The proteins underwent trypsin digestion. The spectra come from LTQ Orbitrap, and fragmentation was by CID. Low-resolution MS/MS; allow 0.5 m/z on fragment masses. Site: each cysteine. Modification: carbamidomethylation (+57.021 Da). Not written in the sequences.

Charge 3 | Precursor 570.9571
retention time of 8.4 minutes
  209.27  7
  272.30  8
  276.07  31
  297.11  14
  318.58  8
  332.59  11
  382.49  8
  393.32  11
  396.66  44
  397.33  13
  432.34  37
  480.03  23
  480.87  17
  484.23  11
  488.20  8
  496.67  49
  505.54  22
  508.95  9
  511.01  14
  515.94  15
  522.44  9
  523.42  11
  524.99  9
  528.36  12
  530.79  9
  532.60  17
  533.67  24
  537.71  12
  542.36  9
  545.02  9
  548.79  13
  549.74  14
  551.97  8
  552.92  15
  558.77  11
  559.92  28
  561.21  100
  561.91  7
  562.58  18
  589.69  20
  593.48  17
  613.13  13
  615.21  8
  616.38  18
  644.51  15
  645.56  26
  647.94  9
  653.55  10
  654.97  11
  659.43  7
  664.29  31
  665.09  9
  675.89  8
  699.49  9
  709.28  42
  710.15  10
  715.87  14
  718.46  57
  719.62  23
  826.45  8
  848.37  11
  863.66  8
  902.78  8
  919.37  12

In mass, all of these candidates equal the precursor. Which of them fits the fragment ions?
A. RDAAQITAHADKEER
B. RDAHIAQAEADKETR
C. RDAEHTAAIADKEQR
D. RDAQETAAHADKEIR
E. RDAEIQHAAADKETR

Candidate B, RDAHIAQAEADKETR. Per candidate, the matched b and y ions number 6 for A, 22 for B, 5 for C, 5 for D and 10 for E.

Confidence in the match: high, 99%
Peak labels:
272.30  b2
276.07  y2
396.66  b7++
432.34  b8++
496.67  b9++
532.60  b10++
559.92  y10++
593.48  b5
616.38  y11++
664.29  b6
718.46  b13++
848.37  y7
863.66  b8
919.37  y8